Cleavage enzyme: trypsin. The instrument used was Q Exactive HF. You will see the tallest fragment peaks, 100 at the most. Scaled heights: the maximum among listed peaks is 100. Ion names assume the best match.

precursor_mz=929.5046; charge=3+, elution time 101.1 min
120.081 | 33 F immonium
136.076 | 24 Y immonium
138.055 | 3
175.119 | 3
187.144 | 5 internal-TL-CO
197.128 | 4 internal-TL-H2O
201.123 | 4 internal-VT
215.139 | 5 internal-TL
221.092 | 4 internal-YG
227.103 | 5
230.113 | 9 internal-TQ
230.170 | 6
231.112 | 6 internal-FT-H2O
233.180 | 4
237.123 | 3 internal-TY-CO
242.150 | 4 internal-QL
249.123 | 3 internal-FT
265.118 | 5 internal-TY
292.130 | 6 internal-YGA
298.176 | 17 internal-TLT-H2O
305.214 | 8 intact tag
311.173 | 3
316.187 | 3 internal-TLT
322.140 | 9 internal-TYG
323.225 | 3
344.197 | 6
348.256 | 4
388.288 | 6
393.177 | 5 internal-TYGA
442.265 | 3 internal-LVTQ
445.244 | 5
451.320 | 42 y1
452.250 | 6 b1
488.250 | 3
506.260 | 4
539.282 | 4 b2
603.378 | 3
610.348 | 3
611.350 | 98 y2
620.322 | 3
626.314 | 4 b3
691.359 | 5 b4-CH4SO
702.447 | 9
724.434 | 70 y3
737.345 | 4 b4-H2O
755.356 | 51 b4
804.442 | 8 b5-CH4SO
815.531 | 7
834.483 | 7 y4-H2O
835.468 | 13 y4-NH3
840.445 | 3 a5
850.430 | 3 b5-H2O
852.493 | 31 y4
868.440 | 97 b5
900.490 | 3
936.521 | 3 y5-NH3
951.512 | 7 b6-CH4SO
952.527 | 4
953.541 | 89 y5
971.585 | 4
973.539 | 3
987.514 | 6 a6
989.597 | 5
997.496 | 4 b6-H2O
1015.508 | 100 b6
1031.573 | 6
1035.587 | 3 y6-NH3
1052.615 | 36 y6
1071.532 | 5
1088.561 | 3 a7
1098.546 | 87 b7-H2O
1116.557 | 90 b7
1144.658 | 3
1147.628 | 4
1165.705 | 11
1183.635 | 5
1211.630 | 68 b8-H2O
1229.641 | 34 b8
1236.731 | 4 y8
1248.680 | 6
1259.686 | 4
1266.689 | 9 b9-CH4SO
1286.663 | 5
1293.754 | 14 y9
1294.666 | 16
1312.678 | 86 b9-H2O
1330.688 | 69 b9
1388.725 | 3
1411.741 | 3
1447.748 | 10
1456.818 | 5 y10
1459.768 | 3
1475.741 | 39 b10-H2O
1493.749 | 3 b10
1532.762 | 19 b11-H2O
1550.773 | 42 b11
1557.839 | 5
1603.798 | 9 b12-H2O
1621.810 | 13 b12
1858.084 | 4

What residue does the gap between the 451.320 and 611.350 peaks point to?
The separation is 160.030, consistent with cysteine (C) with carbamidomethylation at residue mass 160.031.

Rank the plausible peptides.
(+304.21)-M(+15.99)SSELFTLTYGALVTQLC(+57.02)K(+304.21)
Estimated confidence: firm, 99%

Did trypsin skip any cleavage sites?
Missed cleavages: none.

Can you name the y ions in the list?
y1, y2, y3, y4, y5, y6, y8, y9 and y10.

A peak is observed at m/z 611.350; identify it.
m/z 611.350, ion y2, the last 2 residues (CK), charge 1+.

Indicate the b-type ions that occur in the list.
b1, b2, b3, b4, b5, b6, b7, b8, b9, b10, b11 and b12.